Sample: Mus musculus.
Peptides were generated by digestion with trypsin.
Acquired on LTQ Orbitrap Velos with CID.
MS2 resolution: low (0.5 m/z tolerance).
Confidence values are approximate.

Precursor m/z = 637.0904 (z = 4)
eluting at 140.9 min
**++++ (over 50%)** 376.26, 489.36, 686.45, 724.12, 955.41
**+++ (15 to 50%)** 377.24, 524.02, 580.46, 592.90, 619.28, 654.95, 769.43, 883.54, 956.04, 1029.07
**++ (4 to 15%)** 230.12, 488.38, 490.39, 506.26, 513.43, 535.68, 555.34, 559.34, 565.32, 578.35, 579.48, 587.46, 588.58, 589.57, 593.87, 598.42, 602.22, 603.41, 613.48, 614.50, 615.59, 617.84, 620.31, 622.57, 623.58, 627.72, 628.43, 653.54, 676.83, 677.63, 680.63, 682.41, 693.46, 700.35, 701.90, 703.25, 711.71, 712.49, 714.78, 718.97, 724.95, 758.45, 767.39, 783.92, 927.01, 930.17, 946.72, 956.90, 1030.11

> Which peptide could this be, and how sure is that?
(tmt)-GAMITHQNIINDC(nem)SGFIK(tmt)
Conf.: firm, 99%
Competing matches: none

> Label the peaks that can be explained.
376.26 -> y1+ | 489.36 -> y2+ | 490.39 -> y2+ isotope | 598.42 -> b9++ | 602.22 -> b4+ | 619.28 -> y8++ or y3-NH3+ | 654.95 -> b10++ | 686.45 -> y15+++ | 693.46 -> y4+ | 769.43 -> b12++ | 883.54 -> b13++ | 927.01 -> b14++ | 955.41 -> b15++ | 1029.07 -> y15++ or b16++

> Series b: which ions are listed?
b4, b9, b10, b12, b13, b14 and b15.

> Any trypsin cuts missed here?
No.